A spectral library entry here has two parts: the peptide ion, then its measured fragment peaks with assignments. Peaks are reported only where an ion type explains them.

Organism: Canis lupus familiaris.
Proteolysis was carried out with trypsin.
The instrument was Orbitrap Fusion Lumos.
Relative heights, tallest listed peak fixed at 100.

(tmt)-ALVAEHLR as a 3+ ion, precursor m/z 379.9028
[102.055, 4] "Imm-E"; [110.071, 27] "Imm-H"; [158.092, 5] "y1-NH3+"; [175.119, 35] "y1+"; [213.134, 14] "y3++"; [223.155, 10] "internal HL-CO"; [230.170, 22] "whole tag"; [249.098, 16] "internal EH-H2O";
[251.150, 12] "internal HL"; [267.109, 10] "internal EH"; [268.651, 5] "y4-H2O++"; [271.177, 7] "y2-NH3+"; [273.212, 21] "a1+"; [288.203, 26] "y2+"; [301.207, 95] "b1+"; [320.136, 4] "internal AEH-H2O";
[338.146, 13] "internal AEH"; [386.297, 29] "a2+"; [408.236, 9] "y3-NH3+"; [414.292, 100] "b2+"; [425.262, 29] "y3+"; [451.231, 2] "internal AEHL"; [485.365, 9] "a3+"; [513.360, 36] "b3+";
[536.295, 7] "y4-H2O+"; [554.305, 14] "y4+"; [584.398, 14] "b4+"; [607.331, 2] "y5-H2O+"; [625.343, 23] "y5+"; [685.446, 2] "a5+"; [713.442, 3] "b5+"; [724.409, 2] "y6+"
Confidence: 0.99

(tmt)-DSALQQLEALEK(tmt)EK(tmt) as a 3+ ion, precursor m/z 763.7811
[101.071, 7] "Imm-Q"; [230.170, 100] "whole tag"; [242.150, 8] "internal LQ"; [345.197, 35] "b1+"; [370.209, 11] "internal LQQ"; [376.276, 63] "y1+"; [404.236, 15] "a2+"; [431.792, 20] "y3++";
[432.229, 28] "b2+"; [475.271, 13] "a3+"; [496.314, 13] "y4++"; [503.267, 53] "b3+"; [505.319, 25] "y2+"; [552.856, 14] "y5++"; [616.351, 62] "b4+"; [716.410, 8] "a5+";
[744.412, 43] "b5+"; [757.779, 9] "parent-H2O+++"; [862.580, 13] "y3+"; [872.469, 38] "b6+"; [893.016, 9] "b12++"; [985.551, 16] "b7+"; [991.616, 23] "y4+"; [1104.705, 13] "y5+";
[1114.599, 33] "b8+"; [1175.736, 60] "y6+"; [1185.633, 10] "b9+"; [1298.713, 10] "b10+"; [1304.786, 33] "y7+"; [1417.875, 13] "y8+"; [1427.768, 9] "b11+"; [1545.934, 13] "y9+";
[1787.078, 9] "y11+"; [1914.057, 16] "b13+"; [1945.140, 13] "y13+"
Confidence: 0.99

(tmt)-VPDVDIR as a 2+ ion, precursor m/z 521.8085
[158.092, 3] "y1-NH3+"; [175.119, 17] "y1+"; [213.087, 4] "internal PD"; [230.170, 34] "whole tag"; [271.176, 7] "y2-NH3+"; [288.203, 100] "y2+"; [301.244, 23] "a1+"; [312.155, 2] "internal PDV";
[329.238, 36] "b1+"; [386.203, 1] "y3-NH3+"; [427.183, 10] "internal PDVD"; [502.298, 9] "y4+"; [541.318, 18] "b3+"; [640.388, 3] "b4+"; [697.350, 2] "y6-NH3+"; [714.379, 12] "y6+";
[755.415, 39] "b5+"
Confidence: 0.98